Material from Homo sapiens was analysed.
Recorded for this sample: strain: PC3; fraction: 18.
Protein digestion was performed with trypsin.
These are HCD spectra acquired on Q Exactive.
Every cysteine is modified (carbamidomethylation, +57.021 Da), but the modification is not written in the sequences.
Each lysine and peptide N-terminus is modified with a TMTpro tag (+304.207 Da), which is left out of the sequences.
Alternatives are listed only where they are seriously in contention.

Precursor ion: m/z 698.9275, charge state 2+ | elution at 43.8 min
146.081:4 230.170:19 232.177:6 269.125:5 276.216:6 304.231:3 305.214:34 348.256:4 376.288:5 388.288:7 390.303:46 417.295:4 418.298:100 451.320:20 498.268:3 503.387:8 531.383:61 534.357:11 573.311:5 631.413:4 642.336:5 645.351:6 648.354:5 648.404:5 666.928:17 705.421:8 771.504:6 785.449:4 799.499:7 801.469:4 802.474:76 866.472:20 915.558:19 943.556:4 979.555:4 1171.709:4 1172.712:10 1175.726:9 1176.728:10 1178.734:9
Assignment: ILPGNM[Oxidation]K
Confidence: almost certain, 99%
PTMs: oxidation on M6
Precursor mass error: -0.0 ppm
Backbone bonds with an ion: 4 of 6
Protein's organism: Homo sapiens
Observed mass: 1395.840 Da
Order not fixed by the main ion series: P3-N5
Peak identities: 418.298 -> b1, 802.474 -> y5-64, 531.383 -> b2, 390.303 -> a1, 305.214 -> cleaved tag, 451.320 -> y1, 866.472 -> y5, 915.558 -> y6-64, 666.928 -> precursor-64^2, 534.357 -> y2-64, 503.387 -> a2, 705.421 -> y4-64, 799.499 -> b5, 771.504 -> a5, 269.125 -> internal PGN, 648.404 -> y3-64, 979.555 -> y6